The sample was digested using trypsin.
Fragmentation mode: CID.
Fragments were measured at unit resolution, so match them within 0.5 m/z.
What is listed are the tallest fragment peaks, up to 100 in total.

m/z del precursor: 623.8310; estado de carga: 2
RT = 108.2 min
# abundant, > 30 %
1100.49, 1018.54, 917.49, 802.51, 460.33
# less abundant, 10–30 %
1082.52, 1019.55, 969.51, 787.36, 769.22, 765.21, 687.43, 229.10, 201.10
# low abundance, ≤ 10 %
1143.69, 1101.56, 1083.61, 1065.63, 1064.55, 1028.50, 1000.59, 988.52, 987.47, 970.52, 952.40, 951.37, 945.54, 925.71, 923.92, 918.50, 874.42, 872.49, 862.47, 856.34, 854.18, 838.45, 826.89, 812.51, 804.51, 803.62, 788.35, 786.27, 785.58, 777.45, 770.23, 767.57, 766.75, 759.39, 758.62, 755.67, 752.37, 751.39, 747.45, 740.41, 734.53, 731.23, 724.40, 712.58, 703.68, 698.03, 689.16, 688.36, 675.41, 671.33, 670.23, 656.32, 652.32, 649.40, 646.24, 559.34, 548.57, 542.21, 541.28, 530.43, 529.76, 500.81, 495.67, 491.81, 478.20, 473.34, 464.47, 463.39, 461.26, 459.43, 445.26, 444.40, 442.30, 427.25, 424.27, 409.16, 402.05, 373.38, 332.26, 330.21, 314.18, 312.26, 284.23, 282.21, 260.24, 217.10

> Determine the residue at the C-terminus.
Residue: lysine (K).

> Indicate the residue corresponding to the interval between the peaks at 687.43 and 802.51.
The difference is 115.08, which corresponds to aspartate (D), residue mass 115.03.

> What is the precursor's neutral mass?
1245.647 Da, which is the difference m/z − 1.00728 multiplied by 2.

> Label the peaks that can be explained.
260.24 -> y2 +IK, 373.38 -> y3 +L, 460.33 -> y4 +S, 559.34 -> y5 +V, 687.43 -> y6 +Q, 802.51 -> y7 +D, 917.49 -> y8 +D, 1018.54 -> y9 +T, 229.10 -> b2 +DL, 330.21 -> b3 +T, 445.26 -> b4 +D, 787.36 -> b7 +DQV, 874.42 -> b8 +S, 987.47 -> b9 +L, 1100.49 -> b10 +I, 541.28 -> y5-H2O, 1000.59 -> y9-H2O, 312.26 -> b3-H2O, 427.25 -> b4-H2O, 542.21 -> b5-H2O, 670.23 -> b6-H2O, 769.22 -> b7-H2O, 856.34 -> b8-H2O, 969.51 -> b9-H2O, 1082.52 -> b10-H2O, 201.10 -> a2, 461.26 -> y4 isotope, 770.23 -> b7-H2O isotope, 788.35 -> b7 isotope, 803.62 -> y7 isotope, 918.50 -> y8 isotope, 988.52 -> b9 isotope, 1019.55 -> y9 isotope, 1101.56 -> b10 isotope

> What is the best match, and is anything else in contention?
DLTDDQVSLIK
Match confidence: 99%

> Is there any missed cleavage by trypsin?
No missed cleavages.

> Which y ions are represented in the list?
y2, y3, y4, y5, y6, y7, y8 and y9.